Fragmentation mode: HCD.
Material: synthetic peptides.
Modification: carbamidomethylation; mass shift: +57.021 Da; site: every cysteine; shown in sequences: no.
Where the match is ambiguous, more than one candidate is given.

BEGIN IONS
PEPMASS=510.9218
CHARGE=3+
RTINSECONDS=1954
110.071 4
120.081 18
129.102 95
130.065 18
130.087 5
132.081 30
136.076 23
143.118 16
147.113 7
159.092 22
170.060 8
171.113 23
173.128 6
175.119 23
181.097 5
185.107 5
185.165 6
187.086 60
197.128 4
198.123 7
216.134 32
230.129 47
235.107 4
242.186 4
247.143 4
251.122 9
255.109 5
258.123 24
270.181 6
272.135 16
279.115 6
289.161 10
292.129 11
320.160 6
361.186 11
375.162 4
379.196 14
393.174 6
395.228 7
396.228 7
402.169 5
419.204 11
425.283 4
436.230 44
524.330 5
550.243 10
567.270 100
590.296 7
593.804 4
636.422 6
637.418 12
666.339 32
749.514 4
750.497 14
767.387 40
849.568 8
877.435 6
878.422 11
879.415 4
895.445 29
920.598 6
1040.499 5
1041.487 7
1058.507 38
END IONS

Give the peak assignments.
[(175.119, "y1"), (289.161, "y2"), (436.230, "y3"), (567.270, "y4"), (666.339, "y5"), (767.387, "y6"), (895.445, "y7"), (1058.507, "y8"), (593.804, "y9^2+"), (258.123, "b2"), (272.135, "y2-NH3"), (419.204, "y3-NH3"), (550.243, "y4-NH3"), (877.435, "y7-H2O"), (878.422, "y7-NH3"), (1040.499, "y8-H2O"), (1041.487, "y8-NH3"), (230.129, "a2"), (198.123, "int. SK-H2O"), (216.134, "int. SK"), (251.122, "int. MF-CO"), (279.115, "int. MF"), (292.129, "int. YQ"), (361.186, "int. SKY-H2O"), (379.196, "int. SKY"), (393.174, "int. YQT"), (120.081, "immonium F"), (136.076, "immonium Y"), (159.092, "immonium W")]

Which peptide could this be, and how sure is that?
1. AWSKYQTVMFNR [99%]

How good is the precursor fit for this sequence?
Computed m/z 510.9222, giving -0.9 ppm error.

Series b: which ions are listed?
b2.

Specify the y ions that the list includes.
y1, y2, y3, y4, y5, y6, y7, y8 and y9.